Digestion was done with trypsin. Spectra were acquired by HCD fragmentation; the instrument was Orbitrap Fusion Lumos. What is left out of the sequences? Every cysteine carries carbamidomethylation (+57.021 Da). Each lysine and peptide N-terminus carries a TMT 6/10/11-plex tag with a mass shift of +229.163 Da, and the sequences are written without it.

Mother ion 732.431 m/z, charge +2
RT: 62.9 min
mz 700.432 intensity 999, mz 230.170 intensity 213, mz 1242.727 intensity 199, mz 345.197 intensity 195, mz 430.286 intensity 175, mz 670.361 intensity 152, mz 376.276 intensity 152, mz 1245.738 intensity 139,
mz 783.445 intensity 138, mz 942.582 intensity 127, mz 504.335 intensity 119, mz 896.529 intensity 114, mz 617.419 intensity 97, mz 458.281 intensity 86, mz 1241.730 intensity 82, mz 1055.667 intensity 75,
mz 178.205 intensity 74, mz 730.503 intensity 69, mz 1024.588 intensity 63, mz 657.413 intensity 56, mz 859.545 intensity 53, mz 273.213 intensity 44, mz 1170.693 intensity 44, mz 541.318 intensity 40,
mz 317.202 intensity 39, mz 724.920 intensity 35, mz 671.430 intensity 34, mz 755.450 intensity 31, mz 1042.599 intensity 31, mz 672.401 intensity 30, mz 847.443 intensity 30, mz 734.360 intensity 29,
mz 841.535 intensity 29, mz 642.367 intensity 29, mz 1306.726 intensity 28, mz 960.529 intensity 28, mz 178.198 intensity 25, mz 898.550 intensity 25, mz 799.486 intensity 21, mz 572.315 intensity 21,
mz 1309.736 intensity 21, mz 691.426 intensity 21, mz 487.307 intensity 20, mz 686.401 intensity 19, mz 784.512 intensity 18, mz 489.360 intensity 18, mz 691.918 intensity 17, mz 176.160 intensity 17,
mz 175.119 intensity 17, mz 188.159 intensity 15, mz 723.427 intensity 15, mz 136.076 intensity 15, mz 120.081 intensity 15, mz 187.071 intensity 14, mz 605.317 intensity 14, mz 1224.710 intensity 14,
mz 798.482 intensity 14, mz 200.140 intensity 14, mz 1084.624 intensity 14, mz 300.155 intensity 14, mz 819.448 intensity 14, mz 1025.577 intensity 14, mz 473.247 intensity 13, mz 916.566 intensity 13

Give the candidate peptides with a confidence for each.
* DIM(+15.99)ELLQK (0.99)

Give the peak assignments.
y1 376.276; y2 504.335; y3 617.419; y4 730.503; y5 859.545; b1 345.197; b2 458.281; b3 605.317; b4 734.360; b5 847.443; b6 960.529; y2-NH3 487.307; y5-H2O 841.535; y6-CH4SO 942.582; y7-CH4SO 1055.667; b3-CH4SO 541.318; b4-CH4SO 670.361; b5-CH4SO 783.445; b6-CH4SO 896.529; b7-CH4SO 1024.588; a1 317.202; a2 430.286; a5 819.448; p-CH4SO 2+ 700.432; p-H2O 2+ 723.427; whole tag 230.170